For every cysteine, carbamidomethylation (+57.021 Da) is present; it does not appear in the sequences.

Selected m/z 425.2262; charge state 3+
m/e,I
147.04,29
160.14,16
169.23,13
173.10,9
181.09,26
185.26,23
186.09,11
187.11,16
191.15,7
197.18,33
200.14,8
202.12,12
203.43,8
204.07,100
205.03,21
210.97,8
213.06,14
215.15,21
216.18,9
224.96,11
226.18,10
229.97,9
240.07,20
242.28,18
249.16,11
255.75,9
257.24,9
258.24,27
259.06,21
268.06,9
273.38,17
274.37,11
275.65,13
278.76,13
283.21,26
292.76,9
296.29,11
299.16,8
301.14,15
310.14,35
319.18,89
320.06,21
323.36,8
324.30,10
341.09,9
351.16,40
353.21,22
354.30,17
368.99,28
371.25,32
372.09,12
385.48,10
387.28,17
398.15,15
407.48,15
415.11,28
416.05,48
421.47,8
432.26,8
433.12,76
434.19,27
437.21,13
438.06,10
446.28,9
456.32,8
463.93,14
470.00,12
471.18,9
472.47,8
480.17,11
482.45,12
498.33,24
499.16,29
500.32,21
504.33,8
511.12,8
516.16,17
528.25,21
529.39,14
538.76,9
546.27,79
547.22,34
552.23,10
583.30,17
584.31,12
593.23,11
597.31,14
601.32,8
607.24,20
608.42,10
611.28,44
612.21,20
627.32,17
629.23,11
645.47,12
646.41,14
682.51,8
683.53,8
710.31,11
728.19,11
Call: EKEEIVLNDGK
Confidence: 0.99
Elemental formula: C54H92N14O21 | Monoisotopic mass: 1272.6561 Da | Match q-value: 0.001 | Taxon: Filifactor alocis | Neutral mass: 1272.657 Da
Interpreted peaks:
ion	m/z
y1	147.04
y2	204.07
b2-H2O	240.07
y3-H2O	301.14
y3	319.18
y6²⁺	323.36
b7²⁺	421.47
y4	433.12
y4 isotope	434.19
b4	516.16
y5	546.27
y5 isotope	547.22
a5	601.32
b5-H2O	611.28
b5-H2O isotope	612.21
b5	629.23

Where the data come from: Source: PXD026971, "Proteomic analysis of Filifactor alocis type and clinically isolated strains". Species sampled: Filifactor alocis. Recorded for this sample: material: cells; medium: fastidious anaerobe agar; time: 3 days; extract: tryptic digest (PreOmics iST). Proteolytic enzyme: trypsin. Which instrument and fragmentation? Orbitrap Fusion and HCD. The fragment scans are low resolution (about ±0.5 m/z).